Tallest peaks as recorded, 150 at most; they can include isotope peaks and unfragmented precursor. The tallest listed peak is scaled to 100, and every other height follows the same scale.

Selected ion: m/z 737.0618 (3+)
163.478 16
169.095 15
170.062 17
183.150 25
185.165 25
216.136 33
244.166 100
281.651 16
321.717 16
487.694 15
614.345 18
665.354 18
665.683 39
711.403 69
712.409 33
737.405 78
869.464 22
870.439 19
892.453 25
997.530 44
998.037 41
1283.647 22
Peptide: SKPLDQSVEDLSKAPPSSVPK (highly likely, 90%)
Mods: none; Elemental formula: C96H161N25O34; Calculated mass: 2208.1638 Da; Precursor mass error: -0.1 ppm; Matched intensity: 59%; Bond coverage: 5 of 20; Source protein: Formin-like protein 1 (Fmnl1, Q9JL26); Location: 178-198; Organism: Mus musculus; Observed mass: 2208.164 Da
Labelled peaks:
216.136,b2
244.166,y2
614.345,y6
665.354,y19(3+)
665.683,y19(3+)+i
711.403,y7
712.409,y7+i
892.453,y17(2+)
997.530,y19(2+)
998.037,y19(2+)+i

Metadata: Taxonomy: Mus musculus. Digest: trypsin. Run on Orbitrap Exploris 480, fragmented with HCD.